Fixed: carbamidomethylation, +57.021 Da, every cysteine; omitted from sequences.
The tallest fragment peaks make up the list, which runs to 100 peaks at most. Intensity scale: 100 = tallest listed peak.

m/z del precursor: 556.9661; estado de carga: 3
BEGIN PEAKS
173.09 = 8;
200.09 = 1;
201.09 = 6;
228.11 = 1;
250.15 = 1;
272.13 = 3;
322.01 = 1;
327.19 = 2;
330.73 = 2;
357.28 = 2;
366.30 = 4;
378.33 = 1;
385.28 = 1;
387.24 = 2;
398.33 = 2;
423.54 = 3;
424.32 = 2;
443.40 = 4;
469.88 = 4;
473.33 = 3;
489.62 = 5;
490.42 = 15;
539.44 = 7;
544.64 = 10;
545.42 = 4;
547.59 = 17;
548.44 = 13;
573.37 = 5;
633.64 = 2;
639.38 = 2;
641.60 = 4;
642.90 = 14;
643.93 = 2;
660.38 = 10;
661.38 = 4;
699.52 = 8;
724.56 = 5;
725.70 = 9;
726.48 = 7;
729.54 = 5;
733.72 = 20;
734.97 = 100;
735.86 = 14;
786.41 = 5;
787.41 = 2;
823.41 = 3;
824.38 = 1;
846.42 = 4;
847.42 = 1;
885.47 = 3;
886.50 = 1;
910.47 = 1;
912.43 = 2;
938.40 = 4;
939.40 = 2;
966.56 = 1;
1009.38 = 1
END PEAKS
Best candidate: TVAIHSDVDASSVHVK(+4.03) (prob. 99%)
Formula: C71H113[2H]4N21O25
Calculated monoisotopic mass: 1667.8781 Da
Explained intensity: 55%
Cleavages seen: 8 of 15
Protein: Propionyl-CoA carboxylase alpha chain, mitochondrial (PCCA, P05165)
Location: 89-104
Organism: Homo sapiens
Neutral mass: 1667.876 Da
Matched peaks: 573.37 y5; 660.38 y6; 330.73 y6^2; 366.30 y7^2; 846.42 y8; 473.33 y9^2; 642.90 y12^2; 699.52 y13^2; 734.97 y14^2; 490.42 y14^3; 201.09 b2; 272.13 b3; 385.28 b4; 823.41 b8; 938.40 b9; 469.88 b9^2; 173.09 a2; 661.38 y6 isotope; 824.38 b8 isotope; 847.42 y8 isotope; 939.40 b9 isotope

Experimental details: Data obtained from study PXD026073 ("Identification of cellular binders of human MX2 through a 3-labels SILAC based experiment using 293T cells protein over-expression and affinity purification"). Biological source: Homo sapiens. Conditions of this sample: strain: 293T; material: cell lysate; extract: streptavidin affinity purification. The proteins had been digested by trypsin. Which instrument? LTQ Orbitrap Velos. Fragment m/z values are accurate only to about 0.5.